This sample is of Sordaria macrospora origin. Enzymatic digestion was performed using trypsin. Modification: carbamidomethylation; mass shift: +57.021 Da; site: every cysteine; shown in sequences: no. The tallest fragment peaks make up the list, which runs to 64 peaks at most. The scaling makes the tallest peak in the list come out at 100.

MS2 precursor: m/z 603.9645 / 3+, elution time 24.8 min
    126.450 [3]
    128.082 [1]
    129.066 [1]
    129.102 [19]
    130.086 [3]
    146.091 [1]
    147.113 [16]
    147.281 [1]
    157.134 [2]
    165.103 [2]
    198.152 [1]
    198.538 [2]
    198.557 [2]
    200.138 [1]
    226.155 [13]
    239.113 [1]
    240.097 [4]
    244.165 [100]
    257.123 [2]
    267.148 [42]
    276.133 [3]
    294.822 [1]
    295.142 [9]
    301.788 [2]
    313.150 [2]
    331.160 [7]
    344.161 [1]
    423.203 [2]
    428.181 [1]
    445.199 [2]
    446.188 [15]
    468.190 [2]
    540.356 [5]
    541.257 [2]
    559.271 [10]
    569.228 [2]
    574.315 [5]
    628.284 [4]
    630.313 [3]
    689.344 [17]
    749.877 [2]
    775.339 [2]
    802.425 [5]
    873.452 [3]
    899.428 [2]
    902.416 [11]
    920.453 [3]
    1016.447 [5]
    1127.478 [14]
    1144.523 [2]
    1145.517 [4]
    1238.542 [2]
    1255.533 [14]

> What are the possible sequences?
FFQQNGGSAALN[Deamidated]SKDPK
Match probability: 98%

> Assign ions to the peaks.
[(244.165, "y2"), (267.148, "a2"), (129.102, "y1-H2O"), (689.344, "y6"), (147.113, "y1"), (446.188, "N[Deamidated]SKD internal"), (226.155, "y2-H2O"), (295.142, "b2"), (331.160, "N[Deamidated]SK internal"), (802.425, "y7"), (574.315, "y5"), (276.133, "FQ internal"), (130.086, "y1-NH3"), (630.313, "y13^2+"), (873.452, "y8"), (257.123, "QQ internal"), (313.150, "N[Deamidated]SK-H2O internal"), (775.339, "b15-NH3^2+"), (423.203, "b3")]